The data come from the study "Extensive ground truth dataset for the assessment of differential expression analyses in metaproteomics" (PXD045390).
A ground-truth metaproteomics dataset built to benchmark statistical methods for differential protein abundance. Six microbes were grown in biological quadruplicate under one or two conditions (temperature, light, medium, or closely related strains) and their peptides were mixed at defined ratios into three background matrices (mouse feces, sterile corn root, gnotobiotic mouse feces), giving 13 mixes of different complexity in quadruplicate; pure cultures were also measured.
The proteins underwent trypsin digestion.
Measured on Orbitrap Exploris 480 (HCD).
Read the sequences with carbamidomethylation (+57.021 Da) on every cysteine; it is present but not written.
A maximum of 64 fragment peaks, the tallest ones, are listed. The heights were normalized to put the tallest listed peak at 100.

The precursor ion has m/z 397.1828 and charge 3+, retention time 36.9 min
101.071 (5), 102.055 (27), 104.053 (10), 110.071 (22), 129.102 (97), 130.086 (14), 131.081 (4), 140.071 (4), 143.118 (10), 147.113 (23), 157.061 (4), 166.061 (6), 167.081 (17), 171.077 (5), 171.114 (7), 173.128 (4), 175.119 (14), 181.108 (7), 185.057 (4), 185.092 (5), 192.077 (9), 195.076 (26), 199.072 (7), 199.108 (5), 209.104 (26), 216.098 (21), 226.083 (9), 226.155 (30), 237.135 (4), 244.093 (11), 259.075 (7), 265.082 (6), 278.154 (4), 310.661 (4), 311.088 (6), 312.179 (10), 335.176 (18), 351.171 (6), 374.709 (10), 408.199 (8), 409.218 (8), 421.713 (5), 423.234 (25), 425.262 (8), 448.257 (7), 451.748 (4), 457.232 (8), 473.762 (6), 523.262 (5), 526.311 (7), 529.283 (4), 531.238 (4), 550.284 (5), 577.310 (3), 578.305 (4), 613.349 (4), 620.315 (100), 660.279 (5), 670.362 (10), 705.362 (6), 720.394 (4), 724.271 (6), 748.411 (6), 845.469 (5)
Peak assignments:
immonium Q 101.071
a1 102.055
immonium M 104.053
immonium H 110.071
y1-H2O 129.102
y1-NH3 130.086
y1 147.113
b2-H2O 259.075
y2 278.154
y3 335.176
y7++ 421.713
y4 448.257
y8++ 457.232
y6 705.362
b6-H2O 724.271
Match: EM[Oxidation]AHQELGMK (99%)
Mods: oxidation on M2 | Chemical formula: C48H80N14O17S2 | Share of listed intensity explained: 34% | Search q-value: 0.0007 | Stretches of unproven order: E1-M2, Q5-E6
Likely also present: NETPKPNSFR, 3+, precursor 397.20. Ions: y1 175.119, b2 244.093, y3 409.218, y4 523.262, y5 620.315, y6 748.411, y7 845.469